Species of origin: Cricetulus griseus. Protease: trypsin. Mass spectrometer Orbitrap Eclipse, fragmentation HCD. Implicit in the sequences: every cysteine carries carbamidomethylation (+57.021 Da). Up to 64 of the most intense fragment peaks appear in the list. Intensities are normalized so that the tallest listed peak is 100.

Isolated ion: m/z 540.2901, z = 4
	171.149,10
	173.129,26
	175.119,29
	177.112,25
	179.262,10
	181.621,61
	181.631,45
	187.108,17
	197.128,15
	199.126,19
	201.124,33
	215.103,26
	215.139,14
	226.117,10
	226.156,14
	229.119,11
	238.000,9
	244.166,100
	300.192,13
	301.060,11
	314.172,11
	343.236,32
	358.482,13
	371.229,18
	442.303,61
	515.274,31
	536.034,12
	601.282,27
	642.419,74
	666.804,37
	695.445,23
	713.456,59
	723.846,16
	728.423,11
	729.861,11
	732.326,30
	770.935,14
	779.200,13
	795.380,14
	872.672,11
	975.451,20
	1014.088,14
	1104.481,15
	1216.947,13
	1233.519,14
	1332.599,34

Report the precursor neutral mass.
It comes to 2157.131 Da, via (m/z − 1.00728) × 4.

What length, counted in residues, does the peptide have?
20 residues long.

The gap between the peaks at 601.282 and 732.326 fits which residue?
They sit 131.044 apart, and that matches methionine (M) (residue mass 131.040).

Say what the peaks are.
244.166 (y2+ +PK), 343.236 (y3+ +V), 442.303 (y4+ +V), 642.419 (y6+ +TV), 713.456 (y7+ +A), 215.103 (b2+ +VD), 601.282 (b6+), 732.326 (b7+ +M), 975.451 (b9+ +KD), 1332.599 (b12+ +VEE), 666.804 (b12++), 226.156 (y2-H2O+), 695.445 (y7-H2O+), 187.108 (a2+), 536.034 (parent-NH3++++), 173.129 (int. TV-CO), 197.128 (int. VP), 201.124 (int. TV), 215.139 (int. TI), 229.119 (int. VE), 300.192 (int. TVV), 314.172 (int. EIA), 371.229 (int. ATVV)

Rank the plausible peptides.
VDGDTIMKDVEEIATVVVPK
Chance of being right: 99%

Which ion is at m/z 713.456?
The peak at m/z 713.456 comes from y7+, that is, the last 7 residues (ATVVVPK), charge 1+.